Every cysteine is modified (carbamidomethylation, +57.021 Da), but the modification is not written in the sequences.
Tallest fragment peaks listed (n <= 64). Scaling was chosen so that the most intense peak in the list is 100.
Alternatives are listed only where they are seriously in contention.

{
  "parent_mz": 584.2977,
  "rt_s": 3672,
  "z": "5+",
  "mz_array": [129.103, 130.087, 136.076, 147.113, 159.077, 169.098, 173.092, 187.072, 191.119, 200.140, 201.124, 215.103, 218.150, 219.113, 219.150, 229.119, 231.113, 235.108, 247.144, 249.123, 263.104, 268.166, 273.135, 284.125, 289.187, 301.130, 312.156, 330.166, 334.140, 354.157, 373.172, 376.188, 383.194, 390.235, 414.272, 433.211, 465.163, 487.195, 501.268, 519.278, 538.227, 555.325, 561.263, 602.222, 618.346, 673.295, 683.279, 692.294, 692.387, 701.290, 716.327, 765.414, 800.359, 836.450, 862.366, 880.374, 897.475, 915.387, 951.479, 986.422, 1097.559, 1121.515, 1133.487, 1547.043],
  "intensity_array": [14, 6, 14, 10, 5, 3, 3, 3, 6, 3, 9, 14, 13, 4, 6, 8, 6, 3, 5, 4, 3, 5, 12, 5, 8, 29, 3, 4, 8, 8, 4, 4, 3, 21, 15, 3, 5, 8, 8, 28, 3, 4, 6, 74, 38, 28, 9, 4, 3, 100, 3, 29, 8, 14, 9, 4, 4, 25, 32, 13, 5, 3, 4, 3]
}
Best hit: THMHNASTLAGMAFTNASLGLVHSLAHK, probability 60%
Interpreted peaks: y1 at 147.113, y5 at 555.325, y6 at 692.387, b6 at 692.294, b8 at 880.374, b11 at 1121.515, b11(2+) at 561.263, y1-18 at 129.103, y1-17 at 130.087, b8-18 at 862.366
Probably co-isolated: HYADDVVDAFVETAAK (3+), giving y2 at 218.150, y3 at 289.187, b2 at 301.130, y4 at 390.235, b4 at 487.195, y5 at 519.278, b5 at 602.222, y6 at 618.346, b6 at 701.290, y7 at 765.414, b7 at 800.359, y8 at 836.450, b8 at 915.387, y9 at 951.479, b9 at 986.422, b10 at 1133.487

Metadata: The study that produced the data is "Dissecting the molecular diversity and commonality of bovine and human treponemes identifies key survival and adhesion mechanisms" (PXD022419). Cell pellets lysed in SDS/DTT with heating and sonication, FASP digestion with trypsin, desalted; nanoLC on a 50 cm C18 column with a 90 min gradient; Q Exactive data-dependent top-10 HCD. Enzyme: trypsin. Spectra were acquired on Q Exactive.